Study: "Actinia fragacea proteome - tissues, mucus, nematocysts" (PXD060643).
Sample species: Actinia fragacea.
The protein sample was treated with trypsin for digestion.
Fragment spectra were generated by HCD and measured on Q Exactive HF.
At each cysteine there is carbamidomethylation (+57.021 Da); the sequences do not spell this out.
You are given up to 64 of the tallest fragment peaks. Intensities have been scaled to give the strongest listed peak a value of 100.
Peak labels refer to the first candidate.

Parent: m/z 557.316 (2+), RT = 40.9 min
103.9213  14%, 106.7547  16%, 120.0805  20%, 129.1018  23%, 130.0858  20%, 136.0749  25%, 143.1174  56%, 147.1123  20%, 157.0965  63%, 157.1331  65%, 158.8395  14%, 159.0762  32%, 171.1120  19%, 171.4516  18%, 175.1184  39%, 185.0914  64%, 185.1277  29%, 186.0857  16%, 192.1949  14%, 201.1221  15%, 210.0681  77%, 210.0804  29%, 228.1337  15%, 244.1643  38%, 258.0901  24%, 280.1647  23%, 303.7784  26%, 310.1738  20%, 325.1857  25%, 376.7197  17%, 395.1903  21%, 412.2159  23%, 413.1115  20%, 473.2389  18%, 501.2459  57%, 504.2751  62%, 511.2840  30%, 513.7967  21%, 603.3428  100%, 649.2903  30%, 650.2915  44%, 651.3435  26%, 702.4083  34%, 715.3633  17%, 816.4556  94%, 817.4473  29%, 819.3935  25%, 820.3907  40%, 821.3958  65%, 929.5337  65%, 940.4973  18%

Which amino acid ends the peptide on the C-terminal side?
That is arginine (R).

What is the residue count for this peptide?
10 residues long.

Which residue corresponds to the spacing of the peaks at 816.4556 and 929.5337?
The step is 113.0781; leucine or isoleucine (L/I) has residue mass 113.0841 and matches it.

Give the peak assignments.
- 175.1184: y1 +R
- 504.2751: y4 +ITD
- 603.3428: y5 +V
- 702.4083: y6 +V
- 816.4556: y7 +N
- 929.5337: y8 +L
- 513.7967: y9 2+ +P
- 185.0914: b2 +SP
- 412.2159: b4 +LN
- 511.2840: b5 +V
- 280.1647: b3-H2O
- 395.1903: b4-NH3
- 157.0965: a2
- 325.1857: internal-PLN

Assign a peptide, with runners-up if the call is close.
SPLNVVITDR
Certainty: 99%

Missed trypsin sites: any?
Missed sites: 0.